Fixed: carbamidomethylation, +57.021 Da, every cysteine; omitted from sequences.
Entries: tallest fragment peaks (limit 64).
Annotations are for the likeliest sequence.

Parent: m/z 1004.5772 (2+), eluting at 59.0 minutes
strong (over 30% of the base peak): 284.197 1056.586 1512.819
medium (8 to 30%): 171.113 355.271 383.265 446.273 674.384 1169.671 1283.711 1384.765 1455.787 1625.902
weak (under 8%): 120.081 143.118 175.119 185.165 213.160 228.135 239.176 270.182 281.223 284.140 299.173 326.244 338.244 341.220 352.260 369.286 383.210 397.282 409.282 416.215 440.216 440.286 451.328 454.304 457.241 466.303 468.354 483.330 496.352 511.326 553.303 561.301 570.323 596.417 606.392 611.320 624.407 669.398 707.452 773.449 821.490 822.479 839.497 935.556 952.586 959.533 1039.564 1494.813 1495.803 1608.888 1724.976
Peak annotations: 175.119 y(1), 446.273 y(4), 561.301 y(5), 674.384 y(6), 773.449 y(7), 959.533 y(8), 1056.586 y(9), 1169.671 y(10), 1283.711 y(11), 1384.765 y(12), 1455.787 y(13), 1512.819 y(14), 1625.902 y(15), 1724.976 y(16), 171.113 b(2), 284.197 b(3), 383.265 b(4), 496.352 b(5), 624.407 b(7), 839.497 b(9), 952.586 b(10), 1039.564 y(9)-17, 1494.813 y(14)-18, 1495.803 y(14)-17, 1608.888 y(15)-17, 606.392 b(7)-18, 707.452 b(8)-18, 821.490 b(9)-18, 822.479 b(9)-17, 935.556 b(10)-17, 143.118 a(2), 355.271 a(4), 468.354 a(5), 596.417 a(7), 185.165 internal LV-28, 213.160 internal LV, 228.135 internal NI, 270.182 internal VLG, 284.140 internal PW, 326.244 internal ILV, 341.220 internal VLGA, 383.210 internal PWV, 611.320 internal PWVLD
Rank 1: GILVLGATNIPWVLDSAIR - 0.90
Mods: none | Precursor error: -5.9 ppm | Source protein: Vacuolar protein sorting-associated protein 4B (VPS4B, O75351) | Position in protein: 271-289 | Taxon: Homo sapiens | Stretches of unproven order: G1-I2, S16-I18

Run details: Sample source (organism): Homo sapiens. Fragment ions were generated by HCD.